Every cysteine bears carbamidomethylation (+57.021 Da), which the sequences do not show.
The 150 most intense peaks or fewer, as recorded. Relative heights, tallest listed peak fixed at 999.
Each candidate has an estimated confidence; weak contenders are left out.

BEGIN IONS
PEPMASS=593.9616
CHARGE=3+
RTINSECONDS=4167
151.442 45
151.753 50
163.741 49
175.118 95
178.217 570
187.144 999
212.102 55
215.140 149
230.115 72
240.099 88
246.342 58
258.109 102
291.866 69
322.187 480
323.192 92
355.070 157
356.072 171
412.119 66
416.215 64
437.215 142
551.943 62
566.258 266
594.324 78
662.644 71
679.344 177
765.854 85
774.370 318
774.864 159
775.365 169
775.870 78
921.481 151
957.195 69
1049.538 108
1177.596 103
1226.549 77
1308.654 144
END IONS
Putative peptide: TIQEMQQK(gg)LEDFR (0.99)
Modifications: a diglycine remnant of ubiquitin on K8 | Molecular formula: C75H122N22O26S | Explained intensity: 59% | Cleavages seen: 9 of 12 | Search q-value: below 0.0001 | Precursor neutral mass: 1778.863 Da | Order taken from the database: T1-I2, Q3-M5
Fragment ions: [(187.144, "a2"), (322.187, "y2"), (774.370, "y11-18(2+)"), (566.258, "y4"), (679.344, "y5"), (921.481, "y6"), (215.140, "b2"), (437.215, "y3"), (1049.538, "y7"), (1177.596, "y8"), (258.109, "int(QE)"), (175.118, "y1"), (323.192, "y2 iso1"), (240.099, "int(QE-18)"), (230.115, "int(QE-28)")]

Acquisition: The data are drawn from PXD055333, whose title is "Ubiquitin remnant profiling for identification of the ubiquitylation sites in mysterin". The sample comes from Homo sapiens. Sample conditions: strain: HEK293T; material: cells; genotype: mysterin wild type overexpression; extract: K-ε-GG ubiquitin remnant peptide enrichment. Enzyme: trypsin. Acquisition details: instrument Orbitrap Fusion Lumos, fragmentation HCD.